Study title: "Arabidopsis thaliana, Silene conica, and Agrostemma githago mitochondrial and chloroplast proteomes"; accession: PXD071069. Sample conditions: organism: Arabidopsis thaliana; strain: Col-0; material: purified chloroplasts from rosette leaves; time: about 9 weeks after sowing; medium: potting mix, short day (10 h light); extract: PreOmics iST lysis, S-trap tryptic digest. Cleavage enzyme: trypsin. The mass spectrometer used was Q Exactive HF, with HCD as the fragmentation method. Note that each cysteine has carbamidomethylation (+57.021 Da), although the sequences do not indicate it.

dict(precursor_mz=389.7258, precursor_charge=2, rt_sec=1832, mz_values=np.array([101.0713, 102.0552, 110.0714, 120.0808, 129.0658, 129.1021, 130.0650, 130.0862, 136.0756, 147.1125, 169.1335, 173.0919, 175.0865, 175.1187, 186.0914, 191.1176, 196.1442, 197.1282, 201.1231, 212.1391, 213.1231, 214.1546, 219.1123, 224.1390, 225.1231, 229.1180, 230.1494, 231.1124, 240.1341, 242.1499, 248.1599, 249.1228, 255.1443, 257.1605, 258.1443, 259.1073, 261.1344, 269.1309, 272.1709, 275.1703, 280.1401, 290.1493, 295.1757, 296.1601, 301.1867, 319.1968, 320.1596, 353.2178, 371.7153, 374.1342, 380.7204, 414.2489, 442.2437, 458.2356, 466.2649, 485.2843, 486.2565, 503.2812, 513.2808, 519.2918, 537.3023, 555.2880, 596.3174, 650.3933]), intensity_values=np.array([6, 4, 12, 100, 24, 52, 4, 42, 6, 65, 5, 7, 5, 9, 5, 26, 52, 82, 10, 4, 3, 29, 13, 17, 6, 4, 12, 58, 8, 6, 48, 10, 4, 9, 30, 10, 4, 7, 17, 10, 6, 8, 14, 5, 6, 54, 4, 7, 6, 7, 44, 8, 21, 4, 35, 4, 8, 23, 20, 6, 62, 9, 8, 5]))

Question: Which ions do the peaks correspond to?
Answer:
101.0713	a1
120.0808	imm(F)
129.1021	y1-H2O
130.0862	y1-NH3
147.1125	y1
173.0919	internal AT
191.1176	internal AF-CO
214.1546	a2
219.1123	internal AF
224.1390	b2-H2O
225.1231	b2-NH3
230.1494	y2-H2O
242.1499	b2
248.1599	y2
290.1493	internal AFA
295.1757	b3-H2O
296.1601	b3-NH3
301.1867	y3-H2O
319.1968	y3
320.1596	internal FAT
380.7204	p-H2O++
442.2437	b4-H2O
466.2649	y4
513.2808	b5-H2O
519.2918	y5-H2O
537.3023	y5

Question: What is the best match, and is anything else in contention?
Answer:
1) QIAFATK (0.99)

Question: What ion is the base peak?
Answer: Ion imm(F) is the peak at m/z 120.0808: the immonium ion of phenylalanine.

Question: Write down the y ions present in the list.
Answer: y1, y2, y3, y4 and y5.

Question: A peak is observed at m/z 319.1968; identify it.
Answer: You are looking at y3 at m/z 319.1968, which corresponds to the last 3 residues (ATK), charge 1+.

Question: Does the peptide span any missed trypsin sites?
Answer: No, none.